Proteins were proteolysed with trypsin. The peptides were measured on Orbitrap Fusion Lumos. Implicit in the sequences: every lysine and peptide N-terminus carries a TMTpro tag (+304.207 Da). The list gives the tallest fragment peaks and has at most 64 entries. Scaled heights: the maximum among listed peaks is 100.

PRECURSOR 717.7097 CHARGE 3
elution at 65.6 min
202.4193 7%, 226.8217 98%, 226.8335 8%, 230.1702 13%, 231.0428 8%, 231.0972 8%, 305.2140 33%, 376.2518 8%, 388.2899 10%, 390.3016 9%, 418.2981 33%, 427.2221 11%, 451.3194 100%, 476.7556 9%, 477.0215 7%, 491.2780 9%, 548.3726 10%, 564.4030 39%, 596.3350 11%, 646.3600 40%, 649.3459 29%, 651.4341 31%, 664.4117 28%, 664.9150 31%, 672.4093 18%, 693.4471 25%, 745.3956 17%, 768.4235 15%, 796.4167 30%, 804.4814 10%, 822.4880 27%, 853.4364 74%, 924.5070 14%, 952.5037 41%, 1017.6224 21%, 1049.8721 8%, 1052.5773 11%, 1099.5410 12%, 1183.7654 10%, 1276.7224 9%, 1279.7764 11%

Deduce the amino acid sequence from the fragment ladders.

Neutral mass 2150.107 Da (precursor m/z 717.7097, 3+).

The y series goes from the C-terminus, and its starting value is water plus a proton (19.018):
y1 451.3194: +432.3016 = K(+304.21)
y2 564.4030: +113.0836 = L/I
y3 693.4471: +129.0441 = E
y4 822.4880: +129.0409 = E
y6 1052.5773: +230.0893 = a gap, perhaps E + T, or M + V
From the final y ion to the whole peptide (MH+): 1098.54 = a stretch of undetermined residues

b series, read from the N-terminus, starting from a proton (1.007):
b1 376.2518: +375.2445 = A with the terminal +304.21
b2 491.2780: +115.0262 = D
b4 649.3459: +158.0679 = a gap, perhaps A + S, or G + T
b5 796.4167: +147.0708 = F
b6 853.4364: +57.0197 = G
b7 952.5037: +99.0673 = V
b8 1099.5410: +147.0373 = M(+15.99)

Result: AD[158.0679]FGVM(+15.99)[230.0893]EELK, incomplete where a mass is shown. Read L as L or I.

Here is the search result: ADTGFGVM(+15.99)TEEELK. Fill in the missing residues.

158.0679: TG, 158.069 by calculation
230.0893: TE, 230.090 by calculation
Whole peptide: calculated 2150.106 Da, measured 2150.107.

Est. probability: 0.99
Interpreted peaks:
m/z 231.10: internal TE
m/z 305.21: tag ion
m/z 376.25: b1
m/z 451.32: y1
m/z 491.28: b2
m/z 564.40: y2
m/z 649.35: b4
m/z 693.45: y3
m/z 768.42: a5
m/z 796.42: b5
m/z 804.48: y4-H2O
m/z 822.49: y4
m/z 853.44: b6
m/z 924.51: a7
m/z 952.50: b7
m/z 1052.58: y6
m/z 1099.54: b8